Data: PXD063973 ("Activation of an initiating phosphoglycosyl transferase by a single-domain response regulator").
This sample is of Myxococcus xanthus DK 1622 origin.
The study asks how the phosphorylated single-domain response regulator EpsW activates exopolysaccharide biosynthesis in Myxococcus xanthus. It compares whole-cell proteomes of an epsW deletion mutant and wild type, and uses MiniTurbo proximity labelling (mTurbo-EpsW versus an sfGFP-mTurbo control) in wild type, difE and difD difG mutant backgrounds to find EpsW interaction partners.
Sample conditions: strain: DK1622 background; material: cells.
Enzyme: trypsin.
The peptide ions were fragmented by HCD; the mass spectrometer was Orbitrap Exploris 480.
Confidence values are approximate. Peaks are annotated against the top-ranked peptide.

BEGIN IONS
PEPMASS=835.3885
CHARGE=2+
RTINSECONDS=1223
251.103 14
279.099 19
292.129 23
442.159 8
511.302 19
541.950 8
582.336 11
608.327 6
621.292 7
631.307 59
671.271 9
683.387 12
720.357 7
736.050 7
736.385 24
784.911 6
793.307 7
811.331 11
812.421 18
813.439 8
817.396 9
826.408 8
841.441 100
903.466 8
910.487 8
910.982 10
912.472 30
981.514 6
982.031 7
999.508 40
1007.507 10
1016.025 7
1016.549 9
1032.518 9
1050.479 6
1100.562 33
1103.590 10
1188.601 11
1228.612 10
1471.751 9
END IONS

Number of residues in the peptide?
The peptide has 14 residues.

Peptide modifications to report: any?
None.

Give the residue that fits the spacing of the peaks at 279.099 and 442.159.
A difference of 163.060 is observed; it matches tyrosine (Y), residue mass 163.063.

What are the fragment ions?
{"y5": 631.31, "y7 +PI": 841.44, "y8 +A": 912.47, "y9 +S": 999.51, "y10 +T": 1100.56, "y11 +Q": 1228.61, "b2 +DY": 279.10, "b3 +Y": 442.16, "b5 +QT": 671.27, "y9-18": 981.51, "b7-18": 811.33, "a2": 251.10, "internal YQ": 292.13}

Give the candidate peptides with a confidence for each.
DYYQTSAPIPTEER
Certainty: very strong, 99%